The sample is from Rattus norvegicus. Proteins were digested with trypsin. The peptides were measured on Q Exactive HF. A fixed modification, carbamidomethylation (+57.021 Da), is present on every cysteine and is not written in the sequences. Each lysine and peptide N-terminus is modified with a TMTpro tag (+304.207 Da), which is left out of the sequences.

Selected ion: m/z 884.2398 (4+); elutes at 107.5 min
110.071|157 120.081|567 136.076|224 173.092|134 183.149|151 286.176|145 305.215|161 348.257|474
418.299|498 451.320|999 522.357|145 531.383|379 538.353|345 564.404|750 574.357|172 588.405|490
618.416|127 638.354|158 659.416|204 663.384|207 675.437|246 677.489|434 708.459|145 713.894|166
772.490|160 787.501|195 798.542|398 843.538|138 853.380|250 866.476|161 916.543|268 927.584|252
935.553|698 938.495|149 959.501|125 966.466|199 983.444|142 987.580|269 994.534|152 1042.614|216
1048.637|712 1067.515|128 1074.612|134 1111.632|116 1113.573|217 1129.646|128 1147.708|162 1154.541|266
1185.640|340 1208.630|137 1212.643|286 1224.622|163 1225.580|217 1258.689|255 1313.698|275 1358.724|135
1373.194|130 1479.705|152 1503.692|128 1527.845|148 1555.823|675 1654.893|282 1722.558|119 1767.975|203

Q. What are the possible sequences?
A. IIGPLEDSELFNQDDFHLLENIILK
Chance of being right: 0.99
Next best: nothing close

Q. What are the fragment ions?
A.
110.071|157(immonium H) 120.081|567(immonium F) 136.076|224(?) 173.092|134(?) 183.149|151(?) 286.176|145(?) 305.215|161(whole tag) 348.257|474(?)
418.299|498(b1) 451.320|999(y1) 522.357|145(?) 531.383|379(b2) 538.353|345(?) 564.404|750(y2) 574.357|172(?) 588.405|490(b3)
618.416|127(?) 638.354|158(?) 659.416|204(?) 663.384|207(?) 675.437|246(?) 677.489|434(y3) 708.459|145(?) 713.894|166(?)
772.490|160(?) 787.501|195(?) 798.542|398(b5) 843.538|138(?) 853.380|250(?) 866.476|161(?) 916.543|268(?) 927.584|252(b6)
935.553|698(?) 938.495|149(?) 959.501|125(?) 966.466|199(?) 983.444|142(?) 987.580|269(?) 994.534|152(?) 1042.614|216(b7)
1048.637|712(?) 1067.515|128(?) 1074.612|134(?) 1111.632|116(b8-H2O) 1113.573|217(?) 1129.646|128(b8) 1147.708|162(?) 1154.541|266(?)
1185.640|340(?) 1208.630|137(?) 1212.643|286(?) 1224.622|163(?) 1225.580|217(?) 1258.689|255(b9) 1313.698|275(?) 1358.724|135(?)
1373.194|130(?) 1479.705|152(?) 1503.692|128(?) 1527.845|148(?) 1555.823|675(?) 1654.893|282(?) 1722.558|119(?) 1767.975|203(?)

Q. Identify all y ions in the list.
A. y1, y2 and y3.